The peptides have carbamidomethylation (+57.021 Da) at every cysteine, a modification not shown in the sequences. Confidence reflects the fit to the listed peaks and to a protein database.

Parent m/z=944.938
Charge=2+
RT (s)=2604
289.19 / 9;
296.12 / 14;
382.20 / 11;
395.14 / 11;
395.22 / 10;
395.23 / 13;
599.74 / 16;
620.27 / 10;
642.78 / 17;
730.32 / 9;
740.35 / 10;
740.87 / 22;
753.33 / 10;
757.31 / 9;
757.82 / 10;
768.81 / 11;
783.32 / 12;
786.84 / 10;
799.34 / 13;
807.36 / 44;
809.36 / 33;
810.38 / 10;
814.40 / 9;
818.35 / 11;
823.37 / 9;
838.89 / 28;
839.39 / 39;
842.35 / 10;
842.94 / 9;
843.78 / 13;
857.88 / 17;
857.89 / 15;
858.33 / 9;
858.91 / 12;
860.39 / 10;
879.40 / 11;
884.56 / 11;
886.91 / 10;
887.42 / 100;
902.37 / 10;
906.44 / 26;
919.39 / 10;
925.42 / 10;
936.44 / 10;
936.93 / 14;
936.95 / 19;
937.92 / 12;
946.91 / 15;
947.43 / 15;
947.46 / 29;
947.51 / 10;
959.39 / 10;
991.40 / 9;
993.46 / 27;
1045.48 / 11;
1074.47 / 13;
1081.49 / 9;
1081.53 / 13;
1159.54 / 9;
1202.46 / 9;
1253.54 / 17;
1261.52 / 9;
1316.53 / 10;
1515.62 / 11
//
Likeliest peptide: DPPLFCSCSHVTVVDR, 90%
Mods: only the fixed ones
Elemental formula: C80H125N23O26S2
Intensity explained: 22%
Bond coverage: 4 of 15
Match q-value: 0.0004
Protein match: STAM-binding protein (STAMBP, O95630)
Residues: 401-416
Species: Homo sapiens
Observed mass: 1887.861 Da
Interpreted peaks: 1159.54 y10, 838.89 y14^2, 887.42 y15^2, 730.32 b6, 857.88 b15^2, 799.34 b7-18, 839.39 y14^2+i

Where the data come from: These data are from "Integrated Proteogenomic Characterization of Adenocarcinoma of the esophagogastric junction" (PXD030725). The specimen is from Homo sapiens. The sample: material: esophagogastric junction tissue. The enzyme used for digestion was trypsin. Data acquired on autoflex.